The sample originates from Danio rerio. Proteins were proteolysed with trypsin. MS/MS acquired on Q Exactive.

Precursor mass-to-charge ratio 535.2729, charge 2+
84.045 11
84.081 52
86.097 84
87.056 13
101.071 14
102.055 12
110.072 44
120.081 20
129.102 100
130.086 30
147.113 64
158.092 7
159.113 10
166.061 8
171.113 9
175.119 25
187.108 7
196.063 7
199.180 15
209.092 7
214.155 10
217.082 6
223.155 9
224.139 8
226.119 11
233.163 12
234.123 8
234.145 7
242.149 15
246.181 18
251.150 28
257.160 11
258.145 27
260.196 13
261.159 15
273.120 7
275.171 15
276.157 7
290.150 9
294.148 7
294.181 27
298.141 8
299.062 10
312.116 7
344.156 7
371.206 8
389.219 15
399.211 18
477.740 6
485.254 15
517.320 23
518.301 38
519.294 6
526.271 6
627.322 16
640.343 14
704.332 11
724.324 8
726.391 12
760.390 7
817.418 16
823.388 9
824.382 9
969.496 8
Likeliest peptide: GTNAVLDHSR (confidence 98%)
Mods: none; Precursor mass error: +0.0 ppm; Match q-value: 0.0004; Source protein: Guanine nucleotide-binding protein-like 3 (gnl3, Q6DRP2); Protein positions: 226-235; Taxon: Danio rerio; Residues whose order the peaks leave open: G1-N3, L6-D7, H8-S9
Marked peaks: 86.10 [imm(L/I)], 110.07 [imm(H)], 175.12 [y1], 399.21 [y3], 627.32 [y5], 87.06 [imm(N)], 726.39 [y6], 273.12 [b3], 344.16 [b4], 158.09 [y1-NH3], 526.27 [prec-H2O^2+]